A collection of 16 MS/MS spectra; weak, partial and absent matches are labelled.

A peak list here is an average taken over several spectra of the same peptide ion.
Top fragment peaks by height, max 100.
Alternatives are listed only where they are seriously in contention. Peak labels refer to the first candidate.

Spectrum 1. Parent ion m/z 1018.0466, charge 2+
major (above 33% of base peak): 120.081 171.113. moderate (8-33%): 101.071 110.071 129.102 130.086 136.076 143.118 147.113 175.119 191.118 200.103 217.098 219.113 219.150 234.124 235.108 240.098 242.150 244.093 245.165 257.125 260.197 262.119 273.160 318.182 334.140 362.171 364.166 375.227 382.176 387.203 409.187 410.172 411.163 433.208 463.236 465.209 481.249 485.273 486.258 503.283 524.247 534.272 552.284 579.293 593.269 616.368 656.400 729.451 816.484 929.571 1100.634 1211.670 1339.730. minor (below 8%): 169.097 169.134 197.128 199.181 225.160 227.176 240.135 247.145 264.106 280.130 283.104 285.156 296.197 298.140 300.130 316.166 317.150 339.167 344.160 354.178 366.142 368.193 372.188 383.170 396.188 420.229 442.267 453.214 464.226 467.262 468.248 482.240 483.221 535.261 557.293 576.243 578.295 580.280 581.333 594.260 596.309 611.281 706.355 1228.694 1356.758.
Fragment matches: 147.11 [y1 +K], 260.20 [y2 +I], 375.23 [y3 +D], 503.28 [y4 +Q], 616.37 [y5 +L], 729.45 [y6 +L], 816.48 [y7 +S], 929.57 [y8 +L], 1100.63 [y10 +GN], 1228.69 [y11 +Q], 1356.76 [y12 +Q], 171.11 [b2 +VA], 318.18 [b3 +F], 433.21 [b4 +N(+0.98)], 580.28 [b5 +F], 129.10 [y1-H2O], 130.09 [y1-NH3], 485.27 [y4-H2O], 486.26 [y4-NH3], 1211.67 [y11-NH3], 1339.73 [y12-NH3], 143.12 [a2], 552.28 [a5], 285.16 [internal-GNL], 300.13 [internal-QGN], 334.14 [internal-AFN(+0.98)], 362.17 [internal-N(+0.98)FV], 372.19 [internal-GNLS], 410.17 [internal-FN(+0.98)F], 442.27 [internal-SLLQ], 101.07 [imm(Q)], 120.08 [imm(F)]
Ranked matches:
* VAFN(+0.98)FVQQGNLSLLQDIK [very strong, 99%]
Chemical formula: C93H147N23O28
Monoisotopic mass: 2034.0786 Da

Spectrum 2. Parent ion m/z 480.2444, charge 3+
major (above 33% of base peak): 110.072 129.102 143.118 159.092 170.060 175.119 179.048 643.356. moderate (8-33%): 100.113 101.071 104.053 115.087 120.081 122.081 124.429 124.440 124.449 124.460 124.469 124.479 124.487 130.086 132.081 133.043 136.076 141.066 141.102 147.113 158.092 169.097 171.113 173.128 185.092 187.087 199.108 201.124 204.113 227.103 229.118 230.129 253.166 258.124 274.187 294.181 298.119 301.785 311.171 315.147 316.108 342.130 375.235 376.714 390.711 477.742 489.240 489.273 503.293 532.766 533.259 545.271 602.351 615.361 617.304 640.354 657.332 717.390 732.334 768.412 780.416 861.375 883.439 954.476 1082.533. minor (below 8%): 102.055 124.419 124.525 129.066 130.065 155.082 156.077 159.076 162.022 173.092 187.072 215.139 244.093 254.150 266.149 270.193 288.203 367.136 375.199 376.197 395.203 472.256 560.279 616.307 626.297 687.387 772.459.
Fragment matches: 175.12 [y1 +R], 288.20 [y2 +L], 375.24 [y3 +S], 503.29 [y4 +Q], 640.35 [y5 +H], 768.41 [y6 +Q], 883.44 [y7 +D], 954.48 [y8 +A], 477.74 [y8++], 1082.53 [y9 +Q], 171.11 [b2 +VA], 158.09 [y1-NH3], 270.19 [y2-H2O], 376.20 [y6-NH3++], 533.26 [y9-NH3++], 626.30 [y10-NH3++], 143.12 [a2], 101.07 [imm(Q)], 110.07 [imm(H)], 159.09 [imm(W)]
Ranked matches:
* VAWQADQHQSLR [very strong, 99%]
Chemical formula: C62H95N21O19
Monoisotopic mass: 1437.7113 Da

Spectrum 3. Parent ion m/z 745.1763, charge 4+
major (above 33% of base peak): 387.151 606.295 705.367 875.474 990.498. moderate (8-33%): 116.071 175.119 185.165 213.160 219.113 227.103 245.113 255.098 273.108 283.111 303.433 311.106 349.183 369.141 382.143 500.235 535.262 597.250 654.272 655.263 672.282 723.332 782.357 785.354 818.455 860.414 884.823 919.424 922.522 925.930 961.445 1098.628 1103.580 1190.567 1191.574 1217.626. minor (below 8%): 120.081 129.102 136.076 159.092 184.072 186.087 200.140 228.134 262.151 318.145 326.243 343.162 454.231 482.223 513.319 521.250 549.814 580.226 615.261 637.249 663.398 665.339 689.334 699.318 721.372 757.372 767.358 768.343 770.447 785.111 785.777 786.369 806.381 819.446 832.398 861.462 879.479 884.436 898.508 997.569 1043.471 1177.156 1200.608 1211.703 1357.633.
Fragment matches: 175.12 [y1 +R], 513.32 [y4 +PLQ], 770.45 [y6 +EK], 898.51 [y7 +Q], 997.57 [y8 +V], 1098.63 [y9 +T], 549.81 [y9++], 1211.70 [y10 +I], 1177.16 [y20++], 785.11 [y20+++], 884.82 [y23+++ +ANN], 213.16 [b2 +VL], 326.24 [b3 +I], 922.52 [b9], 818.46 [b15-H2O++], 875.47 [b16-NH3++], 185.17 [a2], 120.08 [imm(F)]
Ranked matches:
* VLIANNPSLKEFAQQIITVQEKPLQR [strong, 90%]
Chemical formula: C134H225N37O39
Monoisotopic mass: 2976.6760 Da

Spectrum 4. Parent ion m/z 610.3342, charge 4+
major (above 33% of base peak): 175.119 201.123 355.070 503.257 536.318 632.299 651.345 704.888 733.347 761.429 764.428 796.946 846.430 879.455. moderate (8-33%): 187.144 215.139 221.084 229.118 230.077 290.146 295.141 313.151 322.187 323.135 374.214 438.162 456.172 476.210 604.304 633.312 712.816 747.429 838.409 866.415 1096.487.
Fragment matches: 175.12 [y1 +R], 374.21 [y3 +QA], 503.26 [y4 +E], 632.30 [y5 +E], 733.35 [y6 +T], 846.43 [y7 +L], 704.89 [b11++], 761.43 [b12++ +L], 796.95 [b13++ +A], 633.31 [y5 13C]
Ranked matches:
* TWLRRPELLENLALTEEQAR [strong, 90%]
Chemical formula: C107H176N32O33
Monoisotopic mass: 2437.3078 Da

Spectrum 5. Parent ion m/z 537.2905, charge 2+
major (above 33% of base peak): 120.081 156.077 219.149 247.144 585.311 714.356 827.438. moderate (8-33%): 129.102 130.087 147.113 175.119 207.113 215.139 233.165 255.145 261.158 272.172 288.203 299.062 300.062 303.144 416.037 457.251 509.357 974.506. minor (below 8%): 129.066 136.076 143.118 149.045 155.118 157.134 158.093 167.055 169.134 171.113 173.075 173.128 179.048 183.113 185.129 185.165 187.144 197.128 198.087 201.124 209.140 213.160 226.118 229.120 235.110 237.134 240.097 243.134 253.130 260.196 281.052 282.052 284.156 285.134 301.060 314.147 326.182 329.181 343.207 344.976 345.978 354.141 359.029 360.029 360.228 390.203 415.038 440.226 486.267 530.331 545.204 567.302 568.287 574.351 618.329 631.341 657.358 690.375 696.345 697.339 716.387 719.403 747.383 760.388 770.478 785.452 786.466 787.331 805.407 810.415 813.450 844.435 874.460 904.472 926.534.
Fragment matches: 175.12 [y1 +R], 272.17 [y2 +P], 343.21 [y3 +A], 457.25 [y4 +N], 585.31 [y5 +Q], 714.36 [y6 +E], 827.44 [y7 +L], 974.51 [y8 +F], 247.14 [b2 +VF], 360.23 [b3 +L], 158.09 [y1-NH3], 255.15 [y2-NH3], 326.18 [y3-NH3], 440.23 [y4-NH3], 568.29 [y5-NH3], 696.35 [y6-H2O], 810.42 [y7-NH3], 219.15 [a2], 215.14 [internal-LE-CO], 233.17 [internal-FL-CO], 243.13 [internal-LE], 261.16 [internal-FL], 314.15 [internal-QNA], 390.20 [internal-FLE], 120.08 [imm(F)], 697.34 [y6-H2O 13C]
Ranked matches:
* VFLEQNAPR [very strong, 99%]
Chemical formula: C48H76N14O14
Monoisotopic mass: 1072.5665 Da

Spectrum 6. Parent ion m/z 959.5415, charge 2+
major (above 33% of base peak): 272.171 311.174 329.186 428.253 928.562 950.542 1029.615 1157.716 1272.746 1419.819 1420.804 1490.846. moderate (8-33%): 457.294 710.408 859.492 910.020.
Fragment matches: 272.17 [y2 +PR], 457.29 [y4 +GK], 928.56 [y9], 1029.62 [y10 +T], 1157.72 [y11 +K], 1272.75 [y12 +D], 1419.82 [y13 +F], 710.41 [y13++], 1490.85 [y14 +A], 859.49 [y16++ +QV], 910.02 [y17++ +T], 329.19 [b3 +VTQ], 428.25 [b4 +V], 311.17 [b3-H2O], 950.54 [p-H2O++], 1420.80 [y13 13C]
Ranked matches:
* VTQVAFDKTGTLTVGKPR [very strong, 99%]
Chemical formula: C85H144N24O26
Monoisotopic mass: 1917.0684 Da

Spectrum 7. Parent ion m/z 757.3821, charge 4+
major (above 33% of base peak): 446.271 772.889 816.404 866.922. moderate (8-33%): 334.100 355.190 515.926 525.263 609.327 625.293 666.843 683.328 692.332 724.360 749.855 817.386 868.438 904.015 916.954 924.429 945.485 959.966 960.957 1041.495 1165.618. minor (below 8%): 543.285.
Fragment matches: 446.27 [y4], 609.33 [y11++], 666.84 [y12++ +D], 724.36 [y13++ +D], 772.89 [y14++ +P], 816.40 [y15++ +S], 866.92 [y16++ +T], 959.97 [y18++ +SV], 1041.50 [y19++ +Y], 945.49 [b8], 543.29 [y5-H2O], 355.19 [internal-PEK]
Ranked matches:
* VTNPEKYLYSVTSPDDSLRQATDSALR [strong, 90%]
Chemical formula: C130H208N36O47
Monoisotopic mass: 3025.4993 Da

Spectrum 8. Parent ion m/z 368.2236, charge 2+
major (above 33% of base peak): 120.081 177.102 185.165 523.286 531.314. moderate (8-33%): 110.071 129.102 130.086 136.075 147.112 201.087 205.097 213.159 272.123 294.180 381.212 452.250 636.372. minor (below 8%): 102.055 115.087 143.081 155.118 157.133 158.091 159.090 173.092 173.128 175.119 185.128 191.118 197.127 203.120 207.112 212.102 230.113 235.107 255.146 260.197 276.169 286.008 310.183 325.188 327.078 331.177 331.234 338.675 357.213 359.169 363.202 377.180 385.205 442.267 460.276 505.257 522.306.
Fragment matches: 147.11 [y1 +K], 294.18 [y2 +F], 381.21 [y3 +S], 452.25 [y4 +A], 523.29 [y5 +A], 636.37 [y6 +L], 213.16 [b2 +VL], 442.27 [b5 +AAS], 129.10 [y1-H2O], 130.09 [y1-NH3], 276.17 [y2-H2O], 363.20 [y3-H2O], 185.17 [a2], 115.09 [internal-AA-CO], 143.08 [internal-AA], 157.13 [internal-LA-CO], 185.13 [internal-LA], 207.11 [internal-SF-CO], 212.10 [internal-AAS-H2O], 230.11 [internal-AAS], 235.11 [internal-SF], 377.18 [internal-AASF], 120.08 [imm(F)]
Ranked matches:
* VLAASFK [very strong, 99%]
Chemical formula: C35H58N8O9
Monoisotopic mass: 734.4327 Da

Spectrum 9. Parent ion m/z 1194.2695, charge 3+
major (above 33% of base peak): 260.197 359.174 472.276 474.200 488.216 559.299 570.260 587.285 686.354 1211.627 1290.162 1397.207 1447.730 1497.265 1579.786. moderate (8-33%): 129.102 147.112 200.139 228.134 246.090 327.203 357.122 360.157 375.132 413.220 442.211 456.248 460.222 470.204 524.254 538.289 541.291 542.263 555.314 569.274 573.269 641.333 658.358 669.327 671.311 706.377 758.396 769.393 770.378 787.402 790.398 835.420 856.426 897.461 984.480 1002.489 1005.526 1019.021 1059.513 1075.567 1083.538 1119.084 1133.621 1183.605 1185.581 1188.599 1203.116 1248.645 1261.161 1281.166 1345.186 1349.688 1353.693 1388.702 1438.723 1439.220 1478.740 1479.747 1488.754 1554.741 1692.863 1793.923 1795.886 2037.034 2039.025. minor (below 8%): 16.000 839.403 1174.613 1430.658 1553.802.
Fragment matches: 147.11 [y1 +K], 260.20 [y2 +L], 472.28 [y4 +PD], 706.38 [y6 +FS], 835.42 [y7 +E], 1005.53 [y9 +GL], 1133.62 [y10 +K], 1248.65 [y11 +D], 1349.69 [y12 +T], 1478.74 [y13 +E], 1579.79 [y14 +T], 790.40 [y14++], 1692.86 [y15 +I], 1793.92 [y16 +T], 897.46 [y16++], 2037.03 [y19 +GSV], 1019.02 [y19++], 1075.57 [y20++ +I], 1119.08 [y21++ +S], 1183.61 [y22++ +Q(+0.98)], 1290.16 [y25++ +GVG], 360.16 [b3 +VEM], 474.20 [b4 +N], 587.29 [b5 +L], 686.35 [b6 +V], 787.40 [b7 +T], 1002.49 [b9 +SQ], 1059.51 [b10 +G], 129.10 [y1-H2O], 541.29 [y5-H2O], 1203.12 [y23-H2O++], 1281.17 [y25-H2O++], 1345.19 [y26-H2O++], 1388.70 [y27-H2O++], 1439.22 [y28-H2O++], 1488.75 [y29-H2O++], 569.27 [b5-H2O], 570.26 [b5-NH3], 669.33 [b6-NH3], 769.39 [b7-H2O], 770.38 [b7-NH3], 856.43 [b8-H2O], 984.48 [b9-H2O], 559.30 [a5], 658.36 [a6], 1188.60 [p-NH3+++], 200.14 [internal-NL-CO], 228.13 [internal-NL], 246.09 [internal-MN], 327.20 [internal-NLV], 357.12 [internal-EMN-H2O], 359.17 [internal-MNL], 375.13 [internal-EMN], 488.22 [internal-EMNL], 1479.75 [y13 13C]
Ranked matches:
* VEMNLVTSQGVGQ(+0.98)SIGSVTITETDKGLEFSPDLK [very strong, 98%]
Chemical formula: C154H254N38O57S
Monoisotopic mass: 3579.7866 Da

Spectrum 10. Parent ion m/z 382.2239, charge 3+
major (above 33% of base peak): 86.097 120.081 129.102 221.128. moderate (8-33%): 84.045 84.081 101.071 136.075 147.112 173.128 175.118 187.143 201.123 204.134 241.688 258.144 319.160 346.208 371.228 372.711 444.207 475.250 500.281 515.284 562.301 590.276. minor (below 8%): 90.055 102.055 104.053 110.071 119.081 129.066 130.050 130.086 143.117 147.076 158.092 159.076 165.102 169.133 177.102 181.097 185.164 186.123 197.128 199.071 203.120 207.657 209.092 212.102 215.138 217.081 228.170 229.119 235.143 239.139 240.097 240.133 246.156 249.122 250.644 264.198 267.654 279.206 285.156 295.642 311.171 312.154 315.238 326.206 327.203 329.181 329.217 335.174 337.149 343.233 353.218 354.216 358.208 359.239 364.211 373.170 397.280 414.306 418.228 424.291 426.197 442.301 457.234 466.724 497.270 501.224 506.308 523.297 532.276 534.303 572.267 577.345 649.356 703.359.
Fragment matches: 90.06 [y1 +A], 147.08 [y2 +G], 346.21 [y4 +KA], 475.25 [y5 +E], 590.28 [y6 +N(+0.98)], 295.64 [y6++], 703.36 [y7 +L], 523.30 [y10++ +KTL], 228.17 [b2 +VK], 329.22 [b3 +T], 442.30 [b4 +L], 129.07 [y2-H2O], 329.18 [y4-NH3], 572.27 [y6-H2O], 424.29 [b4-H2O], 414.31 [a4], 343.23 [internal-KTL], 373.17 [internal-N(+0.98)EK], 444.21 [internal-N(+0.98)EKA], 84.05 [imm(E-H2O)], 84.08 [imm(K-NH3)], 86.10 [imm(L/I)], 102.06 [imm(E)]
Ranked matches:
* VKTLLN(+0.98)EKAGA [very strong, 99%]
Chemical formula: C50H89N13O17
Monoisotopic mass: 1143.6499 Da

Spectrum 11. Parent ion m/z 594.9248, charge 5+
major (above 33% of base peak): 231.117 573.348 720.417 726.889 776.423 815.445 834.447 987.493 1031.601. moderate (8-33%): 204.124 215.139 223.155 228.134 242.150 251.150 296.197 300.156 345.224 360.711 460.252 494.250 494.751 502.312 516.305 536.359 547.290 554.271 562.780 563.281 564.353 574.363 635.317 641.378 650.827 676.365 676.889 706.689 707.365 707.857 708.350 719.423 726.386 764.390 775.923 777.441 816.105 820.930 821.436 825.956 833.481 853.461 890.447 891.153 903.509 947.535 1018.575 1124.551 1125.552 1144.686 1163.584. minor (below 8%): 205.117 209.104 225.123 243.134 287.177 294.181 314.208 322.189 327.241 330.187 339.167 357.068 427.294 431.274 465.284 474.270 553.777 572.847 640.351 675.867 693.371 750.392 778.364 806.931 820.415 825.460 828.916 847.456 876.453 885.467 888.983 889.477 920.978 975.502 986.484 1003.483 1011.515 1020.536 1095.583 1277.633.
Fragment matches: 431.27 [y3 +QRK], 502.31 [y4 +A], 573.35 [y5 +A], 287.18 [y5++], 720.42 [y6 +F], 360.71 [y6++], 1031.60 [y9 +PTI], 516.31 [y9++], 1144.69 [y10 +L], 572.85 [y10++], 641.38 [y11++ +H], 676.89 [y12++ +A], 815.45 [y14++ +NY], 888.98 [y15++ +F], 853.46 [y22+++], 891.15 [y23+++ +L], 300.16 [b3 +VAE], 1095.58 [b10], 847.46 [b23+++], 806.93 [y14-NH3++], 322.19 [internal-AHL], 889.48 [y15++ 13C]
Ranked matches:
* VAELNPDRLSVFNYAHLPTIFAAQRK [very strong, 99%]
Chemical formula: C136H212N38O37
Monoisotopic mass: 2969.5876 Da

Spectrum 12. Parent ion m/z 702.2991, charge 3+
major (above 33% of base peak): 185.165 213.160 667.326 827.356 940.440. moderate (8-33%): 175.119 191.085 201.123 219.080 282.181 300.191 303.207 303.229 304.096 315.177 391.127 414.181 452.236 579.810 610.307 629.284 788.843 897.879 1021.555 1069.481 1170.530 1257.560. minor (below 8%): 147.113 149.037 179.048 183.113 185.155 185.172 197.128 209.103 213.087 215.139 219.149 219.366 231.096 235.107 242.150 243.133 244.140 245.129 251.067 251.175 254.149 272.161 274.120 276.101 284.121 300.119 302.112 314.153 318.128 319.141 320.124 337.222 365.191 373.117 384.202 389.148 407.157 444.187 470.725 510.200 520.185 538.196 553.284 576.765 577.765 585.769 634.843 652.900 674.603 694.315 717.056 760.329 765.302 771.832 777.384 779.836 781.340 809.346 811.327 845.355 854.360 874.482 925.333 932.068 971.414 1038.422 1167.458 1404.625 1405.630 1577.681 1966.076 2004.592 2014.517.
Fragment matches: 175.12 [y1 +R], 765.30 [y7], 925.33 [y8 +C(+57.02)], 1038.42 [y9 +L], 1167.46 [y10 +E], 213.16 [b2 +VL], 300.19 [b3 +S], 244.14 [y2-H3PO4], 315.18 [y3-H3PO4], 452.24 [y4-H3PO4], 553.28 [y5-H3PO4], 610.31 [y6-H3PO4], 667.33 [y7-H3PO4], 827.36 [y8-H3PO4], 414.18 [y8-H3PO4++], 940.44 [y9-H3PO4], 470.73 [y9-H3PO4++], 1069.48 [y10-H3PO4], 1170.53 [y11-H3PO4], 585.77 [y11-H3PO4++], 1257.56 [y12-H3PO4], 629.28 [y12-H3PO4++], 1404.63 [y13-H3PO4], 760.33 [y14-H3PO4++], 788.84 [y15-H3PO4++], 854.36 [y16-H3PO4++], 897.88 [y17-H3PO4++], 282.18 [b3-H2O], 185.17 [a2], 183.11 [internal-LS-H2O], 191.09 [internal-SM-CO], 201.12 [internal-LS], 209.10 [internal-HA], 213.09 [internal-TE-H2O], 215.14 [internal-EL-CO], 219.08 [internal-SM], 231.10 [internal-TE], 235.11 [internal-FS], 243.13 [internal-EL], 274.12 [internal-LC(+57.02)], 276.10 [internal-SMG], 300.12 [internal-STE-H2O], 304.10 [internal-MGD], 318.13 [internal-STE], 320.12 [internal-GDF], 391.13 [internal-SMGD], 407.16 [internal-GDFS], 1405.63 [y13-H3PO4 13C]
Ranked matches:
* VLSMGDFSTELC(+57.02)GGTHAS(+79.97)R [very strong, 99%]
Chemical formula: C83H134N25O33PS2
Monoisotopic mass: 2103.8755 Da

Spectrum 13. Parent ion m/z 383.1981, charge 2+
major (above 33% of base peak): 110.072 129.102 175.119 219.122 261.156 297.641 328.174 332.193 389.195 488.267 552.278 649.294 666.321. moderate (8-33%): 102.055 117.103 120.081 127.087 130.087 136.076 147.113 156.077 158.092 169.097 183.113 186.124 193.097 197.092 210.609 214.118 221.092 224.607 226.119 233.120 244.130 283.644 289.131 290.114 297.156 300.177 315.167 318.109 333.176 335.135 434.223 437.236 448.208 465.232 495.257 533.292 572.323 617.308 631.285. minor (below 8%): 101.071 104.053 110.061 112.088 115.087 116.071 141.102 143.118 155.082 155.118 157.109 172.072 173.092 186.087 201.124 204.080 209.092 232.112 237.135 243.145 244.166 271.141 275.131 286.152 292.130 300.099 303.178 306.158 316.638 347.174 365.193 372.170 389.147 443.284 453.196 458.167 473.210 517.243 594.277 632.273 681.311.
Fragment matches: 147.11 [y1 +K], 261.16 [y2 +N], 332.19 [y3 +A], 495.26 [y4 +Y], 552.28 [y5 +G], 666.32 [y6 +N], 214.12 [b2 +VN], 271.14 [b3 +G], 129.10 [y1-H2O], 130.09 [y1-NH3], 244.13 [y2-NH3], 315.17 [y3-NH3], 649.29 [y6-NH3], 197.09 [b2-NH3], 186.12 [a2], 243.15 [a3], 292.13 [internal-GYA], 335.14 [internal-NGY], 136.08 [imm(Y)]
Ranked matches:
* VNGYANK [very strong, 99%]
Chemical formula: C33H52N10O11
Monoisotopic mass: 764.3817 Da

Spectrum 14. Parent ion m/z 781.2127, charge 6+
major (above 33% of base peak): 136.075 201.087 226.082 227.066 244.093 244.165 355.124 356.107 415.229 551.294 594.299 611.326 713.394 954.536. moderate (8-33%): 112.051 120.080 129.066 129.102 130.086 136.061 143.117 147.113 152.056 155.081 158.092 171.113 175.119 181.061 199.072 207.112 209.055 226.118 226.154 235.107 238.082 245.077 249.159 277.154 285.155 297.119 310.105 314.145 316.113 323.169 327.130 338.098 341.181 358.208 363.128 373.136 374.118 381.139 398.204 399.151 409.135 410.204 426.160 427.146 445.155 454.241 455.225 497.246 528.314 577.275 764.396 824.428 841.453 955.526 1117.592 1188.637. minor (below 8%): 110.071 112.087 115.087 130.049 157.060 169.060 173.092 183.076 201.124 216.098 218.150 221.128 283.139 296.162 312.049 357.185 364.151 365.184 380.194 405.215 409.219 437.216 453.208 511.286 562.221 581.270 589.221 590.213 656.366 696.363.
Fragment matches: 147.11 [y1 +K], 244.17 [y2 +P], 358.21 [y3 +N], 415.23 [y4 +G], 528.31 [y5 +L], 656.37 [y6 +Q], 713.39 [y7 +G], 841.45 [y8 +Q], 954.54 [y9 +L], 1117.59 [y10 +Y], 1188.64 [y11 +A], 129.10 [y1-H2O], 130.09 [y1-NH3], 226.15 [y2-H2O], 341.18 [y3-NH3], 398.20 [y4-NH3], 511.29 [y5-NH3], 696.36 [y7-NH3], 824.43 [y8-NH3], 285.16 [internal-LGN], 314.15 [internal-QGQ], 364.15 [internal-EAY], 405.22 [internal-YLQ], 455.23 [internal-YYK], 136.08 [imm(Y)], 955.53 [y9 13C]
Ranked matches:
* VSYGVVKM(+15.99)N(+0.98)IDTDTQWATWEGVLN(+0.98)YYKANEAYLQGQLGNPK [very weak, 30%]
* VSYGVVKM(+15.99)N(+0.98)IDTDTQWATWEGVLNYYKAN(+0.98)EAYLQGQLGNPK [very weak, 30%]
* VSYGVVKM(+15.99)NIDTDTQWATWEGVLN(+0.98)YYKAN(+0.98)EAYLQGQLGNPK [very weak, 25%]

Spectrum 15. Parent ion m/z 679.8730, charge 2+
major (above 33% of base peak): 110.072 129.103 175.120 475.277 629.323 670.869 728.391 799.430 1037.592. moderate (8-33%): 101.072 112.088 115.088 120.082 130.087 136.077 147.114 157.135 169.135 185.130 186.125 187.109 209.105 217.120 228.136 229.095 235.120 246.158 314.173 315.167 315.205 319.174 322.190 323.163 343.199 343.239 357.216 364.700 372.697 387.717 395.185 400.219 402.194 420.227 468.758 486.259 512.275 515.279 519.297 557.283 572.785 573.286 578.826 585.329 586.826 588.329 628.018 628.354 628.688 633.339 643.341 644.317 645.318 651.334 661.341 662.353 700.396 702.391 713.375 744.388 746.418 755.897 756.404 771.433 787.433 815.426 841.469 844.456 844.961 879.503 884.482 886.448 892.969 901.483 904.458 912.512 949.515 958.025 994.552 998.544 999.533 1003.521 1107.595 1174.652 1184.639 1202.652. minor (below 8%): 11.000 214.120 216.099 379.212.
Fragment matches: 175.12 [y1 +R], 475.28 [y4 +GSR], 661.34 [y6 +AD], 387.72 [y7++ +I], 586.83 [y11++], 187.11 [b2 +VS], 343.20 [b4 +GV], 585.33 [b6 +IE], 884.48 [b9 +IAD], 1184.64 [b12 +GSR], 644.32 [y6-NH3], 886.45 [y8-NH3], 998.54 [y9-H2O], 999.53 [y9-NH3], 315.21 [a4], 670.87 [p-H2O++], 314.17 [internal-EIA], 357.22 [internal-SGVI], 112.09 [imm(R-NH3)]
Ranked matches:
* VSGVIEIADGSRR [very strong, 99%]
Chemical formula: C56H99N19O20
Monoisotopic mass: 1357.7314 Da

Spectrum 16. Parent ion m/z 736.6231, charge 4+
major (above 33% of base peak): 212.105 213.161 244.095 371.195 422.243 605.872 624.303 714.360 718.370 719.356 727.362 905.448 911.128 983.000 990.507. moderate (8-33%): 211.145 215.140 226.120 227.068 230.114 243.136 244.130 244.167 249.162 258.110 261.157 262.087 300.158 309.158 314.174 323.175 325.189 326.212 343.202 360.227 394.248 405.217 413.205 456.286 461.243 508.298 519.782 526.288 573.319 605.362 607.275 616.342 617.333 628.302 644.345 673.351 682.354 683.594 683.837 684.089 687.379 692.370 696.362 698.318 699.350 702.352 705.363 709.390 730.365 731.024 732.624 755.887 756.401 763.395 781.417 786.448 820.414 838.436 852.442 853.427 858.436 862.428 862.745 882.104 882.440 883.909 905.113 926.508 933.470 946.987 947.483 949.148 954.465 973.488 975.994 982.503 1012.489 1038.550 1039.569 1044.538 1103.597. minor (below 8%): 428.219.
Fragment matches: 261.16 [y2 +NK], 360.23 [y3 +V], 644.35 [y5 +HF], 781.42 [y6 +H], 852.44 [y7 +A], 422.24 [y11+++], 696.36 [y18+++], 820.41 [y21+++ +NEE], 858.44 [y22+++ +N], 882.10 [y23+++ +A], 911.13 [y24+++ +S], 683.59 [y24++++], 213.16 [b2 +VL], 933.47 [b17++], 244.13 [y2-NH3], 343.20 [y3-NH3], 314.17 [y5-NH3++], 683.84 [y24++++ 13C], 684.09 [y24++++ 13C2], 882.44 [y23+++ 13C]
Ranked matches:
* VLSANNEEHEAERVTGELIAHHFVNK [strong, 90%]
Chemical formula: C127H199N39O42
Monoisotopic mass: 2942.4635 Da

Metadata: Species of origin: Escherichia coli. Peptide fragmentation: HCD.